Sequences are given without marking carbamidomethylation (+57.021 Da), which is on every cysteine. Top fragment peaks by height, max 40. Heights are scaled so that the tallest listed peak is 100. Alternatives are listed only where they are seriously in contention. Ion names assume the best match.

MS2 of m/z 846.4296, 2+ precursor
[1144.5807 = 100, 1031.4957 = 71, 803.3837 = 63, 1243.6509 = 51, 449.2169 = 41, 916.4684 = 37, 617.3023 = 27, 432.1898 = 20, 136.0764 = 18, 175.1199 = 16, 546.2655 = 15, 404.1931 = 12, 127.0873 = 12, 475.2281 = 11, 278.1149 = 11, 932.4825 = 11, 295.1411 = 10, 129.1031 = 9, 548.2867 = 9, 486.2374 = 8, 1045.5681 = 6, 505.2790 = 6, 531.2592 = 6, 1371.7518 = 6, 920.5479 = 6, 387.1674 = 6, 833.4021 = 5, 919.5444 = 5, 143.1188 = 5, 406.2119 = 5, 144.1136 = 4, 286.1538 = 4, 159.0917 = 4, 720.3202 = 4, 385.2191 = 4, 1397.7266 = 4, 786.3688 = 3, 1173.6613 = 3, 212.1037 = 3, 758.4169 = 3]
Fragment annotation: immonium Y = 136.08, immonium W = 159.09, y1 = 175.12, b2 = 278.11, internal NK(+43.01) = 286.15, internal NK(+43.01)V = 385.22, y3-17 = 387.17, y3 = 404.19, b3-17 = 432.19, b3 = 449.22, y4 = 475.23, internal DIWA = 486.24, b4-17 = 531.26, y5 = 546.27, b4 = 548.29, y6 = 617.30, y7 = 803.38, y8 = 916.47, y9 = 1031.50, y10 = 1144.58, y11 = 1243.65, y12-17 = 1397.73
Suggested sequence: YNK(+43.01)VIDIWAAANDR
Probability correct: 0.90
Other contenders: none close
Modifications: carbamylation on K3 | Calculated monoisotopic mass: 1690.8427 Da | Backbone bonds with an ion: 11 of 13 | Observed mass: 1690.845 Da

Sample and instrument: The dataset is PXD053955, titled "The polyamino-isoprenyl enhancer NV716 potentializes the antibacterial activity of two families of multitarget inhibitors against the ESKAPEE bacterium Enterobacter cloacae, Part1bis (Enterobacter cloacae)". The biological material was derived from Enterobacter cloacae. Sample conditions: strain: ATCC 23355; material: cell lysate; extract: streptavidin enrichment of click-labelled proteins. Proteins were digested with trypsin. Data were collected on Q Exactive Plus. These are deconvoluted peaks, so an ion of higher charge, the precursor included, can appear at its 1+ m/z.